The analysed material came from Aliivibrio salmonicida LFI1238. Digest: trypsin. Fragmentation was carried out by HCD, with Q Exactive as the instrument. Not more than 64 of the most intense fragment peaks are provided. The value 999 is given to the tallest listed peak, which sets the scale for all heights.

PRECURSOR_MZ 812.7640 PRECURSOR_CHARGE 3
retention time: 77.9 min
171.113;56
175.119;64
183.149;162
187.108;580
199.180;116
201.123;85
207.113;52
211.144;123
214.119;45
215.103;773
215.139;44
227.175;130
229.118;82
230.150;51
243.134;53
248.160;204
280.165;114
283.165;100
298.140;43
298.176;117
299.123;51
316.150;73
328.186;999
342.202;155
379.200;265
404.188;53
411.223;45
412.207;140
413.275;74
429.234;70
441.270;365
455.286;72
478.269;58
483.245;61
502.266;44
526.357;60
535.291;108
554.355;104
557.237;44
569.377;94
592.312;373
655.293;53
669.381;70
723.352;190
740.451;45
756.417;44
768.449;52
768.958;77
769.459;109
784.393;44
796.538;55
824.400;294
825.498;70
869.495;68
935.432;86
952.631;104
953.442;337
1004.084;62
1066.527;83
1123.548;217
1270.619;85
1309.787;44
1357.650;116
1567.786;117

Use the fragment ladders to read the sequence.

Precursor m/z 812.7640, charge 3+, neutral mass 2435.270 Da.

y ladder as read from the C-terminus, with water plus a proton (19.018) as the base:
y2 248.160: +229.142 = a gap that may be K + T (this step gives no order)
y3 379.200: +131.040 = M
y4 478.269: +99.069 = V
y5 535.291: +57.022 = G
y6 592.312: +57.021 = G
y7 723.352: +131.040 = M
y8 824.400: +101.048 = T
y9 953.442: +129.042 = E
y10 1066.527: +113.085 = L/I
y11 1123.548: +57.021 = G
y12 1270.619: +147.071 = F
y13 1357.650: +87.031 = S
y15 1567.786: +210.136 = a gap that may be L/I + P (this step gives no order)
Beyond the last y ion, up to the whole peptide (MH+): 868.49 = an unassigned stretch

b fragments, read from the N-terminus, starting with one proton (1.007):
b2 215.103: +214.096 = a gap that may be D + V (this step gives no order)
b3 328.186: +113.083 = L/I
b4 441.270: +113.084 = L/I
b5 554.355: +113.085 = L/I
b6 669.381: +115.026 = D
b7 768.449: +99.068 = V
b8 869.495: +101.046 = T

From these steps alone: [214.096]LLLDVT[210.136]SFGLETMGGVM[229.142]. L is written for L/I.

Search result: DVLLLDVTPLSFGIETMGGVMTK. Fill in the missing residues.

- DV: calculated 214.095, observed 214.096
- PL: calculated 210.137, observed 210.136
- TK: calculated 229.143, observed 229.142
The peptide's calculated mass is 2435.269 Da.

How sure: 99%
Peak identities: internal GI at 171.11; internal PL-CO at 183.15; a2 at 187.11; internal LL-CO at 199.18; internal VT at 201.12; internal PL at 211.14; internal GGV at 214.12; b2 at 215.10; internal IE-CO at 215.14; internal LL at 227.18; internal LD at 229.12; y2-H2O at 230.15; internal IE at 243.13; y2 at 248.16; internal VTP-H2O at 280.17; internal DVT-H2O at 298.14; internal VTP at 298.18; internal DVT at 316.15; b3 at 328.19; internal LLD at 342.20; y3 at 379.20; y8-NH3++ at 404.19; a4 at 413.28; internal LDVT at 429.23; b4 at 441.27; internal LLLD at 455.29; y4 at 478.27; internal PLSFG at 502.27; a5 at 526.36; y5 at 535.29; b5 at 554.36; y6 at 592.31; b6 at 669.38; y7 at 723.35; a7 at 740.45; b7 at 768.45; y15++ at 784.39; y8 at 824.40; b8 at 869.50; y9-H2O at 935.43; y9 at 953.44; y10 at 1066.53; y11 at 1123.55; y12 at 1270.62; y13 at 1357.65; y15 at 1567.79